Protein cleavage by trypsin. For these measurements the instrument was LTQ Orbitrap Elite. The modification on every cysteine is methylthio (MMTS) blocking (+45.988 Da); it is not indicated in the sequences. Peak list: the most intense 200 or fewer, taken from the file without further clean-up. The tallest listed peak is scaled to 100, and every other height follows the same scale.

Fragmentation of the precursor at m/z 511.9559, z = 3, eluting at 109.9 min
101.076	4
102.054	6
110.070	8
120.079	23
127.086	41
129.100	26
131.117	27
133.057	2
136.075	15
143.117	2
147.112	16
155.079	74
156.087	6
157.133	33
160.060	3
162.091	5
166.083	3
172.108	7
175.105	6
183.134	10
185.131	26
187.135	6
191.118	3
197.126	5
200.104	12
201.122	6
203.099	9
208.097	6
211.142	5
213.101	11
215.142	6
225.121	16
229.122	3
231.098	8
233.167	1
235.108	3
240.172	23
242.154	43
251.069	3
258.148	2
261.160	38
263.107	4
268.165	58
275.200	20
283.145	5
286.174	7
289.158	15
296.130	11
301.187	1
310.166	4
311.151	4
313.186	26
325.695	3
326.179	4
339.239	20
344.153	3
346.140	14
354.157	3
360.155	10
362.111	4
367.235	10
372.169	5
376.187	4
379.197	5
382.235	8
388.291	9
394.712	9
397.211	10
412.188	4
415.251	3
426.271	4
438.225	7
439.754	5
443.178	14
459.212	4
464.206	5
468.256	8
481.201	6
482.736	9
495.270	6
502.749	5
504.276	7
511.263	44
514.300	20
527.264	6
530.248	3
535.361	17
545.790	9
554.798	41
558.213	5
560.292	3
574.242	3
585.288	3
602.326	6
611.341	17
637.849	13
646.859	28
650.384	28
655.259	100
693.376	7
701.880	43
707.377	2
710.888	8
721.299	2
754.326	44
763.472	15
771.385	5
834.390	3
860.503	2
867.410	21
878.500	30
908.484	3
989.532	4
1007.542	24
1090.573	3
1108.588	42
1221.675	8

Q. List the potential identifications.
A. IQALTEDLDFLKK (99%)

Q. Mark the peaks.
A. int. ALT-H2O = 268.165; b2 = 242.154; y12-H2O^2 = 701.880; y9 = 1108.588; y9^2 = 554.798; y7 = 878.500; y11^2 = 646.859; y5 = 650.384; b3 = 313.186; y8 = 1007.542; imm(F) = 120.079; y10^2 = 611.341; y4 = 535.361; b2-NH3 = 225.121; y1 = 147.112; y6 = 763.472; y11-H2O^2 = 637.849; y9-H2O^2 = 545.790; y3 = 388.291; y12^2 = 710.888; y6^2 = 382.235; y10 = 1221.675; y8^2 = 504.276; int. ALT = 286.174; imm(E) = 102.054; y8-H2O^2 = 495.270; y7^2 = 439.754; b7 = 771.385; b4 = 426.271; int. LTED = 459.212; int. LDF = 376.187; y8-H2O = 989.532; y9-H2O = 1090.573; y5^2 = 325.695

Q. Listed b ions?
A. b2, b3, b4 and b7.